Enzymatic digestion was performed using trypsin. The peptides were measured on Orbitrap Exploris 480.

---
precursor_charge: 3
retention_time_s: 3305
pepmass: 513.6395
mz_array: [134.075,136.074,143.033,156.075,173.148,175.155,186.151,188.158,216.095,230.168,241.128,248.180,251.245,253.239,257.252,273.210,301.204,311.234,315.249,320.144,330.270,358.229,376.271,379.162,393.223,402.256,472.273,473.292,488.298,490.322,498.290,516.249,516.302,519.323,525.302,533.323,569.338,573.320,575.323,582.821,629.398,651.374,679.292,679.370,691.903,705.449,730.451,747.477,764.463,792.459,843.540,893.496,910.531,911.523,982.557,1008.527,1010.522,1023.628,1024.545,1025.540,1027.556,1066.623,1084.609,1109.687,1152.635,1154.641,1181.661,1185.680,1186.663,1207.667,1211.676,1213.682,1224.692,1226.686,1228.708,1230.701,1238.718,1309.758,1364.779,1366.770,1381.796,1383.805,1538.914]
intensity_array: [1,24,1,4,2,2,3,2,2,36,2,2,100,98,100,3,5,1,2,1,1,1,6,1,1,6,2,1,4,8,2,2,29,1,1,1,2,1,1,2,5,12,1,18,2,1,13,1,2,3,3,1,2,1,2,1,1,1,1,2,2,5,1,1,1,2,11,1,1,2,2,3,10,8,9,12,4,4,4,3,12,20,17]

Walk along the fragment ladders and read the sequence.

The 3+ precursor at m/z 513.6395 corresponds to a neutral mass of 1537.897 Da.

With water plus a proton (19.018) as the starting point, the y ladder from the C-terminus reads:
y1 376.271: +357.253 = K(+229.16)
y2 490.322: +114.051 = N
y4 747.477: +257.155 = possibly R + T (order not shown)
y6 1023.628: +276.151 = possibly L/I + Y (order not shown)
y8 1238.718: +215.090 = possibly N + T, or Q + S (order not shown)
Last y ion to MH+: 300.19 = A with the terminal +229.16

b ladder as read from the N-terminus, with a proton (1.007) as the base:
b1 301.204: +300.197 = A with the terminal +229.16
b2 402.256: +101.052 = T
b3 516.302: +114.046 = N
b4 679.370: +163.068 = Y
b5 792.459: +113.089 = L/I
b6 893.496: +101.037 = T
Step from the last b ion to MH+ less water: 627.40 = an unread stretch

Across the two ladders, b 893.496 to the complement of y 490.322: 156.09 = R

So the match is [+229.1629]-ATNYITRNK[+229.1629], and its mass works out to 1537.898 Da. The mass differences alone cannot distinguish L from I.

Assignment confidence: very high
Ions assigned: immonium Y = 136.074 | a1 = 273.210 | b1 = 301.204 | y1 = 376.271 | int(TNY) = 379.162 | b2 = 402.256 | y2-NH3 = 473.292 | a3 = 488.298 | y2 = 490.322 | b3-H2O = 498.290 | b3 = 516.302 | b7^2 = 525.302 | y7^2 = 569.338 | b8-H2O^2 = 573.320 | y3-NH3 = 629.398 | a4 = 651.374 | b4 = 679.370 | y4-NH3 = 730.451 | y4 = 747.477 | b5 = 792.459 | y5-NH3 = 843.540 | b6 = 893.496 | y6 = 1023.628 | y8 = 1238.718 | parent = 1538.914